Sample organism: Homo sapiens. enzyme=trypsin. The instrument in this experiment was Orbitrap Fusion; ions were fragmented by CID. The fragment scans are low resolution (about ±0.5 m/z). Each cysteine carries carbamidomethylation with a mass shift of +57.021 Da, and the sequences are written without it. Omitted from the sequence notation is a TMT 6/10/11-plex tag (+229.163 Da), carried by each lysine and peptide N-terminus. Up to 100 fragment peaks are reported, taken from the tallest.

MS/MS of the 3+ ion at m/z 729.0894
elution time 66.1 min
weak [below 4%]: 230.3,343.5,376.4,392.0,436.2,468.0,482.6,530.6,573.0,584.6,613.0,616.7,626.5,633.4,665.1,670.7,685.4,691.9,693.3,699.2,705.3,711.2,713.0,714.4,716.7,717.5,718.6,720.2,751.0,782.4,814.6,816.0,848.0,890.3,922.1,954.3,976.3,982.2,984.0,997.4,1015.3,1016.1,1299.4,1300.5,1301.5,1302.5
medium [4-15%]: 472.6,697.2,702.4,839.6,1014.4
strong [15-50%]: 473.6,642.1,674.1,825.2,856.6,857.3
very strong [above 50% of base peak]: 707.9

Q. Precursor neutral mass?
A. 2184.246 Da, where the mass equals 3 times (m/z − 1.00728).

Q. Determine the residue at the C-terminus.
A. Lysine, i.e. K.

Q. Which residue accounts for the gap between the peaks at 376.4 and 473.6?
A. The observed gap, 97.2, agrees with the residue mass of proline (P), 97.1.

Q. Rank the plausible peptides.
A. LSM(+15.99)KPLSDGPPDPK, confident, 99%

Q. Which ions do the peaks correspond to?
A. 473.6 y2, 857.3 b12++, 674.1 b8++, 839.6 y6, 702.4 b9++, 616.7 b7++, 848.0 b12-H2O++, 685.4 y4, 376.4 y1, 573.0 b6++

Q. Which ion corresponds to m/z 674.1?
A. At m/z 674.1 the ion is b8++, which denotes the first 8 residues (LSMKPLSD), charge 2+.

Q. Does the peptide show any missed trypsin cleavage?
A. There are none.

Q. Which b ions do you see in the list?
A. b6, b7, b8, b9 and b12.

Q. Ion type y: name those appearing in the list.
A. y1, y2, y4 and y6.